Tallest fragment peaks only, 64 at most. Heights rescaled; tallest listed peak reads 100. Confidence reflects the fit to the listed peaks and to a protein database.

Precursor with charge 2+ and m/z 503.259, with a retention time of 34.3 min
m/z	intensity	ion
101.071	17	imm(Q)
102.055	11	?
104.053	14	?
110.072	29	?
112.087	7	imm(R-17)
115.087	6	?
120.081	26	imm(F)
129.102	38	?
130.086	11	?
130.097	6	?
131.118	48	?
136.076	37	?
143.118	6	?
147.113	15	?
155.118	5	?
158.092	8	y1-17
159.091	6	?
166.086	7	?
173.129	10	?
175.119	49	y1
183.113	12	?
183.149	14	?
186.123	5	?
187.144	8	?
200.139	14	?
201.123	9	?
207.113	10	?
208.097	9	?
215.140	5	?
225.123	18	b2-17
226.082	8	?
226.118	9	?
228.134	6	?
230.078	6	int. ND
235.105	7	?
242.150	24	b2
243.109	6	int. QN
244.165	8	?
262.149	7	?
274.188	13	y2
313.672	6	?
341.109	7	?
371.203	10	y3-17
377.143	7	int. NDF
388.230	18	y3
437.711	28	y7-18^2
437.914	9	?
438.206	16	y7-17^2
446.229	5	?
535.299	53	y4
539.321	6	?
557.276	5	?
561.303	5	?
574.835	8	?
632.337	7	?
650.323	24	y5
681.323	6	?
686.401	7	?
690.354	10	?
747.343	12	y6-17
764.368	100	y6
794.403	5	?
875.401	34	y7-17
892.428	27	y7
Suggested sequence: IQNDFNVR - 0.99
Molecular formula: C43H68N14O14
Theoretical neutral mass: 1004.5039 Da
Explained intensity: 52%
Species: Drosophila melanogaster
Neutral mass: 1004.503 Da
Order taken from the database: none

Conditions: The sample derives from Drosophila melanogaster. The enzyme used for digestion was trypsin. The fragmentation method was HCD, and the measurements were made on Q Exactive.